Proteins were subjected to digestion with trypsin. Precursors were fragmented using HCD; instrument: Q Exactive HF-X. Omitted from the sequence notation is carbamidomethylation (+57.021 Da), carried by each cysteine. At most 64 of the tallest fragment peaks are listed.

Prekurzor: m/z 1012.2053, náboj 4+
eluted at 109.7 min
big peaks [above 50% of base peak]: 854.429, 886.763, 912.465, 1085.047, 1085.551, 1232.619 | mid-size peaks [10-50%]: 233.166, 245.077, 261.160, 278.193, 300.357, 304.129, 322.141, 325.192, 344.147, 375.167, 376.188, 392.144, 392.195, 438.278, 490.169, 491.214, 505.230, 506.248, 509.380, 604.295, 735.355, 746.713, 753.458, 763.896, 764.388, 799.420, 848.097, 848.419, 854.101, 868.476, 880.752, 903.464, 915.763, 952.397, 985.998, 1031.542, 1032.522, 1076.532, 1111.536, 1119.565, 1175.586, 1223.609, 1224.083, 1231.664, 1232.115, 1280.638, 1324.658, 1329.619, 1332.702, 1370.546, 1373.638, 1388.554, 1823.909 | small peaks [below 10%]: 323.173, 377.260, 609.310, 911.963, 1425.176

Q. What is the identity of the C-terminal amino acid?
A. Arginine, i.e. R.

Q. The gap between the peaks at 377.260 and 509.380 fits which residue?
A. The difference is 132.120, which corresponds to lysine (K) with a SILAC label, residue mass 132.120.

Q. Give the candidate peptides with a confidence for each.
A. IFDEVMGCFSDSPPQS(ph)PTFPEAGHTSLYDEDK(+4)VPR(+6)
Assignment confidence: almost certain

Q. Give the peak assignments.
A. 278.193: y2, 377.260: y3, 509.380: y4, 753.458: y6, 868.476: y7, 1031.542: y8, 1231.664: y10, 1332.702: y11, 763.896: y13^2, 799.420: y14^2, 1823.909: y16, 912.465: y16^2, 985.998: y17^2, 1085.047: y19^2, 1329.619: y23^2, 886.763: y23^3, 915.763: y24^3, 261.160: b2, 376.188: b3, 505.230: b4, 604.295: b5, 952.397: b8, 1388.554: b12, 903.464: y16-H2O^2, 1076.532: y19-NH3^2, 1119.565: y20-H3PO4^2, 1224.083: y21-NH3^2, 1232.115: y22-H3PO4^2, 1280.638: y23-H3PO4^2, 1425.176: y26-H3PO4^2, 1370.546: b12-H2O, 233.166: a2, 245.077: internal DE, 323.173: internal PPQ, 344.147: internal DEV, 392.144: internal FDE, 490.169: internal PPQS(ph), 491.214: internal FDEV, 1085.551: y19^2 13C, 1232.619: y22-H3PO4^2 13C

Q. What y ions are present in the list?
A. y2, y3, y4, y6, y7, y8, y10, y11, y13, y14, y16, y17, y19, y23 and y24.